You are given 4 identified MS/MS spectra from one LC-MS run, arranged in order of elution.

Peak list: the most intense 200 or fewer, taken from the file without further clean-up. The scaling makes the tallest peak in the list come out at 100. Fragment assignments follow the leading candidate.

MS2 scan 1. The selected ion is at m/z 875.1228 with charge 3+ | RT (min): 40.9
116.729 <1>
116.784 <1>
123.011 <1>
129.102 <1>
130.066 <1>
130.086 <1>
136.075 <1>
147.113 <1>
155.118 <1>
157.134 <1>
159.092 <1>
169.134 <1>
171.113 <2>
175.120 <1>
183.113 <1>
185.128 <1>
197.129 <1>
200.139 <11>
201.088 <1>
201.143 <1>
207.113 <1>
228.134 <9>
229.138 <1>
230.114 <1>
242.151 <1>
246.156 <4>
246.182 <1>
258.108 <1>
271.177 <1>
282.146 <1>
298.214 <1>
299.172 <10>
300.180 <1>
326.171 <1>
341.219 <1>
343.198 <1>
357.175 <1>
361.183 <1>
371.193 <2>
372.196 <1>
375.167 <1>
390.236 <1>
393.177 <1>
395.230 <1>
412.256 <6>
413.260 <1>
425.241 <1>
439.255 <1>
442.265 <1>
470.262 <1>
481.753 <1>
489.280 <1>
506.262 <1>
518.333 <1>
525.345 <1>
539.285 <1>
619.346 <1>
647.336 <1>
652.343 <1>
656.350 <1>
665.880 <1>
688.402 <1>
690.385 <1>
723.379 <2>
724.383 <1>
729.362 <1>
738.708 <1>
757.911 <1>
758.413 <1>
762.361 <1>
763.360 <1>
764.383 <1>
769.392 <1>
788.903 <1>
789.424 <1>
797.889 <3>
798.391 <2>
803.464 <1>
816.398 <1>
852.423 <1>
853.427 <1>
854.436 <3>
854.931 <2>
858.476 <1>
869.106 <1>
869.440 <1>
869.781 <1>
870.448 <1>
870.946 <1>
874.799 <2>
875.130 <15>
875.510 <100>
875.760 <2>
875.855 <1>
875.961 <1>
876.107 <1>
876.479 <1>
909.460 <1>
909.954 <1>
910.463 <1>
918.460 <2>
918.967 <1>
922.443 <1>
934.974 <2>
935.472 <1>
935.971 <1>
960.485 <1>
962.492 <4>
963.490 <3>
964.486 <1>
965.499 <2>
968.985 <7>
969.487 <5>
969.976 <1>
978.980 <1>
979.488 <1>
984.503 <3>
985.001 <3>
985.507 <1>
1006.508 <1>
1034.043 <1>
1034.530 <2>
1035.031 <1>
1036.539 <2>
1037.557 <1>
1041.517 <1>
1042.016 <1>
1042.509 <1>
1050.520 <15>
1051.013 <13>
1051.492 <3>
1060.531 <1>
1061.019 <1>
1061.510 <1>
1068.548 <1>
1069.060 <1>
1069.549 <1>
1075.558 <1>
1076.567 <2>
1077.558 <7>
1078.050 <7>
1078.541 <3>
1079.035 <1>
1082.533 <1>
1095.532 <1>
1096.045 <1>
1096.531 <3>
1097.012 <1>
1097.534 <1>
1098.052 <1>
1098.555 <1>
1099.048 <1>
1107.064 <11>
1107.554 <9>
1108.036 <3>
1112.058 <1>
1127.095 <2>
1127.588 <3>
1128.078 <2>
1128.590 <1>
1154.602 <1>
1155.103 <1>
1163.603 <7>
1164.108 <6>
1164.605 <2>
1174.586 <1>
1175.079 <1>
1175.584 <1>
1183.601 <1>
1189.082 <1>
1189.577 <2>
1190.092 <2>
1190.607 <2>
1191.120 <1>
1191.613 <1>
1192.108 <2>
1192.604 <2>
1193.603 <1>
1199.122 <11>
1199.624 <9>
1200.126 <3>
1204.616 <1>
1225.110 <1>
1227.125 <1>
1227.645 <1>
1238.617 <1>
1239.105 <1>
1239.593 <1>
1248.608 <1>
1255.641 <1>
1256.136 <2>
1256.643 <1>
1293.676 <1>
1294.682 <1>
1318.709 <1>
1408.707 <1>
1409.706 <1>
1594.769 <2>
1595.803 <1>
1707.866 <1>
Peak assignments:
129.102  y1-H2O
130.086  y1-NH3
136.075  immonium Y
147.113  y1
171.113  b2
242.151  b3
343.198  a4
371.193  b4
372.196  b4 iso1
390.236  y4
442.265  a5
470.262  b5
481.753  y9^2
518.333  y5
539.285  b6-H2O
665.880  y12^2
788.903  y14^2
869.106  prec-H2O^3
869.440  prec-NH3^3
869.781  prec-NH3^3 iso1
870.946  b16-H2O^2
934.974  y16^2
935.472  y16^2 iso1
935.971  y16^2 iso2
962.492  y9
963.490  y9 iso1
964.486  y9 iso2
984.503  y17^2
985.001  y17^2 iso1
985.507  y17^2 iso2
1034.043  y18^2
1068.548  y19-H2O^2
1077.558  y19^2
1078.050  y19^2 iso1
1127.095  y20^2
1127.588  y20^2 iso1
1227.125  y22^2
1255.641  y23^2
1256.136  y23^2 iso1
1256.643  y23^2 iso2
ID: LGAEVSVVEYMDRIVPTMDKGVSK, firm, 99%
Precursor error: +2.6 ppm
Residues whose order the peaks leave open: E9-Y10, M11-D12, R13-V15, P16-D19, G21-S23

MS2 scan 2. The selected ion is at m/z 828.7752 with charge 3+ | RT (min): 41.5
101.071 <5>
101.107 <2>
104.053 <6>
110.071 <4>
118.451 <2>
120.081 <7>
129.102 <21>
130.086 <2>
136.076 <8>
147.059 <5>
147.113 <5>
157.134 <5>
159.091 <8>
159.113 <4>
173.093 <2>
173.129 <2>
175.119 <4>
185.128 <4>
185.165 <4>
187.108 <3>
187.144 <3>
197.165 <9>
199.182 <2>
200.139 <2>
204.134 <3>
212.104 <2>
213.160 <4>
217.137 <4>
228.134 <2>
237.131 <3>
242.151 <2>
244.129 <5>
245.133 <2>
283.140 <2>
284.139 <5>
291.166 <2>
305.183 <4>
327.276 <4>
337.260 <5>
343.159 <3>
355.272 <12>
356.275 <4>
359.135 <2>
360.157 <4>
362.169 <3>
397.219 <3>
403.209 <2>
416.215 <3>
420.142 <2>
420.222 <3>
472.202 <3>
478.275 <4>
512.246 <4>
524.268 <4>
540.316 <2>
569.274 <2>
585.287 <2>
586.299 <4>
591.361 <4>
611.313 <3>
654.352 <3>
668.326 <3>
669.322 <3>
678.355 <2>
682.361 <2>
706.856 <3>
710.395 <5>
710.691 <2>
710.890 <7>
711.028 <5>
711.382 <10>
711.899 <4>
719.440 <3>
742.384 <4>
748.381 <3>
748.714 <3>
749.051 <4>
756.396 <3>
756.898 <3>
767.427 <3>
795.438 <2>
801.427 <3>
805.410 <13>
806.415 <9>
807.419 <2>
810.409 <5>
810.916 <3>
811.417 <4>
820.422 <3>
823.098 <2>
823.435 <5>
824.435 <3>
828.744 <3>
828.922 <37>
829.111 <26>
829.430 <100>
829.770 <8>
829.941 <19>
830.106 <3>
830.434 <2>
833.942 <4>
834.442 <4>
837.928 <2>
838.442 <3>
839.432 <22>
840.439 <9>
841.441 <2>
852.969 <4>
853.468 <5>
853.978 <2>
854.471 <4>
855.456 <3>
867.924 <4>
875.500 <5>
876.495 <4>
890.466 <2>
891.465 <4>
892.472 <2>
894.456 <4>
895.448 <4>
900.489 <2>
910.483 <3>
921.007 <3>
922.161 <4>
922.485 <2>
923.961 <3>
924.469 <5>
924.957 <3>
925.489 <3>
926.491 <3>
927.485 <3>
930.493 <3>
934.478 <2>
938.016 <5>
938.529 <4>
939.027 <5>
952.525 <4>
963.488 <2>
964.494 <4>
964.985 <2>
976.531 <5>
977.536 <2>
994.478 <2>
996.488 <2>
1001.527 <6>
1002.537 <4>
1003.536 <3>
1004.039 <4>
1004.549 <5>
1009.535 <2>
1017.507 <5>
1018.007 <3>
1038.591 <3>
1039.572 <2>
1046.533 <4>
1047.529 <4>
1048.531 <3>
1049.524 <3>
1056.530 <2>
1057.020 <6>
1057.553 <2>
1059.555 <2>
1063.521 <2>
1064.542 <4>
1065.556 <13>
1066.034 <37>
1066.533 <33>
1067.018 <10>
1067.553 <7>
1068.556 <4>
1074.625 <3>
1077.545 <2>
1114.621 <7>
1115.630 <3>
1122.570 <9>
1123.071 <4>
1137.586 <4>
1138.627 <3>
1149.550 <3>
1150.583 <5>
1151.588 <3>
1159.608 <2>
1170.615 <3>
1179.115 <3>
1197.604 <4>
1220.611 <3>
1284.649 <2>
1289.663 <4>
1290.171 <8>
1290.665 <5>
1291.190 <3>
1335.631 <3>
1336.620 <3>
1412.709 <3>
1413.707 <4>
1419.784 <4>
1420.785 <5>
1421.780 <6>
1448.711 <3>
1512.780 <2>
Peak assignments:
101.107  a1
110.071  immonium H
129.102  y1-H2O
130.086  y1-NH3
136.076  immonium Y
147.113  y1
159.091  immonium W
187.108  y2-NH3
204.134  y2
244.129  y5-H2O^2
305.183  y3
327.276  a3
337.260  b3-H2O
355.272  b3
356.275  b3 iso1
416.215  y4-H2O
668.326  y6
710.691  y19^3
711.028  y19^3 iso1
748.381  y20^3
748.714  y20^3 iso1
749.051  y20^3 iso2
767.427  b14-H2O^2
823.098  prec-NH3^3
823.435  prec-NH3^3 iso1
900.489  b16-NH3^2
923.961  y17^2
924.469  y17^2 iso1
1056.530  y19-H2O^2
1057.020  y19-NH3^2
1149.550  y10
1220.611  y11
1335.631  y12
1448.711  y13
ID: KLLPWIDGLLDASEKHYAETGK, good, 90%
Precursor error: -0.9 ppm
Residues whose order the peaks leave open: K1-L2, P4-W5, I6-L9, S13-H16, Y17-E19
Looks chimeric with: HVAGLIEDGATLQMGIGNIPNAVLSNLGNHKR, charge 4, m/z 828.19; its peaks: y1 175.119, b5 478.275, b6 591.361, b10 963.488, b11 1064.542, y13 1419.784

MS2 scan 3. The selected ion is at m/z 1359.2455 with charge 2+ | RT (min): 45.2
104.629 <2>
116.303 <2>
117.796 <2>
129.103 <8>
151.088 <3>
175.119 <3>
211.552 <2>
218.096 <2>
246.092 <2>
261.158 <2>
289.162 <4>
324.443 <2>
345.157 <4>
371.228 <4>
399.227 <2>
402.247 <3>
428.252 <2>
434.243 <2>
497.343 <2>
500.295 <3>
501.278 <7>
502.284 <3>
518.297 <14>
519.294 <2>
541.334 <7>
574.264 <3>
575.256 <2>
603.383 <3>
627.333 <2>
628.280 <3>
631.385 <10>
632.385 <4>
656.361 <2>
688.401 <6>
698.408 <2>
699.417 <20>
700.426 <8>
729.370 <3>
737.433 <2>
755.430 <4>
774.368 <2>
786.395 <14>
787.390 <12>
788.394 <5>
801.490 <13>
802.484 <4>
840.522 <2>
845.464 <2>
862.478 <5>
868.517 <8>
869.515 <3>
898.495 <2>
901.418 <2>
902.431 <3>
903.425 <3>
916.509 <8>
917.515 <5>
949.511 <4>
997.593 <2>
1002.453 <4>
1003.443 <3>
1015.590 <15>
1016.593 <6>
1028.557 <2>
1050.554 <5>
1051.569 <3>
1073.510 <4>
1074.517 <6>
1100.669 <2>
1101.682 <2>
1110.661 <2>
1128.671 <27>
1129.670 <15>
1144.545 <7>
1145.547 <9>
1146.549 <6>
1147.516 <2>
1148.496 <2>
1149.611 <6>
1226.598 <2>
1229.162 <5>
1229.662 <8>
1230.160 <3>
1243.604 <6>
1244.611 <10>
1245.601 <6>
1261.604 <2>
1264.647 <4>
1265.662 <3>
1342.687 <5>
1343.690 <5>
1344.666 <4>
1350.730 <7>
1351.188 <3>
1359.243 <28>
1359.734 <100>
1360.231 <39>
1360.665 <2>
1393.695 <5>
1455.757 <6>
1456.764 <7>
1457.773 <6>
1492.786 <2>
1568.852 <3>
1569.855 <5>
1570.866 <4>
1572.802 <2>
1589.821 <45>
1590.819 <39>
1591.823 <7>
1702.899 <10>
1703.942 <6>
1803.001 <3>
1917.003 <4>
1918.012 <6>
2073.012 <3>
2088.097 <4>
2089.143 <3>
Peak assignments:
175.119  y1
261.158  b2
289.162  y3
371.228  internal IKE
399.227  internal LGID
402.247  y4
428.252  internal KELG
500.295  b4-H2O
501.278  b4-NH3
502.284  b4-NH3 iso1
518.297  b4
603.383  a5
631.385  b5
632.385  b5 iso1
688.401  b6
699.417  y7
700.426  y7 iso1
786.395  y15-H2O^2
801.490  b7
845.464  y8-NH3
862.478  y8
898.495  b8-H2O
916.509  b8
917.515  b8 iso1
949.511  y9
1015.590  b9
1016.593  b9 iso1
1050.554  y10
1100.669  a10
1101.682  a10 iso1
1110.661  b10-H2O
1128.671  b10
1129.670  b10 iso1
1149.611  y11
1229.162  y23^2
1229.662  y23^2 iso1
1230.160  y23^2 iso2
1264.647  y12
1350.730  prec-NH3^2
1359.243  prec^2
1393.695  y13
1492.786  y14
1568.852  b14
1572.802  y15-NH3
1589.821  y15
1590.819  y15 iso1
1591.823  y15 iso2
1702.899  y16
1917.003  y18
1918.012  y18 iso1
ID: FIKELGIDVIPVEDVTSYPSILGGR, firm, 99%
Precursor error: +2.8 ppm
Residues whose order the peaks leave open: F1-I2, K3-E4, P19-I21
Looks chimeric with: NMVTGAAQMDGAILVVAATDGPMPQTR, charge 2, m/z 1358.17; its peaks: b2 246.092, b3 345.157, b6 574.264, y6 729.370, y8 901.418, y10 1073.510, y11 1144.545, y12 1243.604, y13 1342.687, y14 1455.757

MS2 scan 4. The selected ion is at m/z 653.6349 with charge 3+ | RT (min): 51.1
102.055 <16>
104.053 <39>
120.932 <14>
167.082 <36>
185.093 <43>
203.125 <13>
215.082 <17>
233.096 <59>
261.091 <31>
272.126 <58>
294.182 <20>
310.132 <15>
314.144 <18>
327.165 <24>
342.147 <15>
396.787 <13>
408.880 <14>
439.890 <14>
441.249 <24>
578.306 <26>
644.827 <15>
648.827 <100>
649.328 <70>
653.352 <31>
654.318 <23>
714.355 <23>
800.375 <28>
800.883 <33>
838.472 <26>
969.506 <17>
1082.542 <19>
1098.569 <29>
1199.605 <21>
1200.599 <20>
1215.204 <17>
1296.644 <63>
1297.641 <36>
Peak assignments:
102.055  a1
104.053  immonium M
233.096  a2
261.091  b2
272.126  internal VGD
294.182  y2
342.147  b3-H2O
441.249  y3
578.306  y4
648.827  y10^2
649.328  y10^2 iso1
714.355  y11^2
800.375  y13^2
800.883  y13^2 iso1
838.472  y6
969.506  y7
1199.605  y9
1200.599  y9 iso1
1296.644  y10
1297.641  y10 iso1
ID: EMVGDMPTEMFLHFFK, firm, 99%
Precursor error: +2.7 ppm
Residues whose order the peaks leave open: E1-M2, G4-D5, T8-E9, F11-L12, F15-K16

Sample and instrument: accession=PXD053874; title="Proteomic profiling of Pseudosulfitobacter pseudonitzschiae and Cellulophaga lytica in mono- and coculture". The study's record names Cellulophaga lytica and Pseudosulfitobacter pseudonitzschiae. Conditions of this sample: material: cells from agar colonies; medium: RMAR agar (1.2% agar). Protease: trypsin. The spectra come from Orbitrap Exploris 480, and fragmentation was by HCD.